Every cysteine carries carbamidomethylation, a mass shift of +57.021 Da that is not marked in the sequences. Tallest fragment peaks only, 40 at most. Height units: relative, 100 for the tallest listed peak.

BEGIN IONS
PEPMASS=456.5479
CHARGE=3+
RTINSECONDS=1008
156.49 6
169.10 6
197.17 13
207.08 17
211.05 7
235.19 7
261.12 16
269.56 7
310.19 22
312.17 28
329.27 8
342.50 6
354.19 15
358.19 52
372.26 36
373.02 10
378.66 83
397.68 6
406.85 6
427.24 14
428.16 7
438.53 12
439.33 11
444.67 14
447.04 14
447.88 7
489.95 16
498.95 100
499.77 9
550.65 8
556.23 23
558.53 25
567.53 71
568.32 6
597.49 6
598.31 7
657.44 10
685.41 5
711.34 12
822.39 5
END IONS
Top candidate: SFHPELTEDHR
Estimated probability: 0.99
Mods: none; Molecular formula: C59H86N18O20; Error: -3.4 ppm; Matched intensity: 66%; Backbone bonds with an ion: 8 of 10; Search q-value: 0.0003; Source protein: Pyridoxal 5'-phosphate synthase subunit PdxT (pdxT, P37528); Observed mass: 1366.622 Da
Interpreted peaks: {"a(2)": 207.08, "y(2)": 312.17, "y(5)++": 329.27, "b(3)-H2O": 354.19, "b(3)": 372.26, "y(9)+++": 378.66, "b(7)-H2O++": 397.68, "b(7)++": 406.85, "y(3)": 427.24, "y(8)-H2O++": 489.95, "y(8)++": 498.95, "y(4)": 556.23, "y(9)-H2O++": 558.53, "y(9)++": 567.53, "b(10)++": 597.49, "b(5)": 598.31, "y(5)": 657.44, "b(6)": 711.34}

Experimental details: The sample originates from Bacillus subtilis subsp. subtilis str. 168. Conditions of this sample: strain: 168 trp+; material: cells (intracellular proteins); extract: Arg-C digest; method: LTQ Orbitrap Elite, CID. Tandem mass spectra were obtained by CID. Fragments were measured at unit resolution, so match them within 0.5 m/z.